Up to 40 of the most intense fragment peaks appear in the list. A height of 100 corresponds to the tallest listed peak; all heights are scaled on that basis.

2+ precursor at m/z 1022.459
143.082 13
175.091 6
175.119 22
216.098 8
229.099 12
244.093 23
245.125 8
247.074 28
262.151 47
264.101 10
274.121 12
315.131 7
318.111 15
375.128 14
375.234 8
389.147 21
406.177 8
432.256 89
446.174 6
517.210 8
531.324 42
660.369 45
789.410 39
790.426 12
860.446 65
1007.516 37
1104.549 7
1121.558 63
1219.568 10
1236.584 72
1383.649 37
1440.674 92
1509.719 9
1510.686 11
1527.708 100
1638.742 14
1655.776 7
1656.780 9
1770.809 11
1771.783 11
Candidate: AAMDQSGFDNFAEEVGISR
Conf.: 99%
Mods: none
Calculated mass: 2042.9004 Da
Matched intensity: 90%
Observed mass: 2042.903 Da
Identified fragments: 143.082 b2, 175.119 y1, 216.098 int QS, 244.093 int DQ, 245.125 y2-NH3, 247.074 int MD, 262.151 y2, 274.121 b3, 318.111 int AMD, 375.234 y3, 389.147 b4, 432.256 y4, 446.174 int AMDQ, 517.210 b5, 531.324 y5, 660.369 y6, 789.410 y7, 860.446 y8, 1007.516 y9, 1121.558 y10, 1219.568 y11-NH3, 1236.584 y11, 1383.649 y12, 1440.674 y13, 1510.686 y14-NH3, 1527.708 y14, 1638.742 y15-NH3, 1655.776 y15, 1656.780 y15 13C

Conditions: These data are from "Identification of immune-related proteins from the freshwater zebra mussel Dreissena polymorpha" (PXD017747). Organism of origin: Dreissena polymorpha. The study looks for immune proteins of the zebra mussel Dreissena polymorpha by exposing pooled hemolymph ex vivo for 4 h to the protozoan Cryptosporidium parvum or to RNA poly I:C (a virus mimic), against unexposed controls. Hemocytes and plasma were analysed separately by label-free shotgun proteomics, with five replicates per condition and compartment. The digestion used trypsin. The mass spectrometer used for acquisition was Q Exactive HF.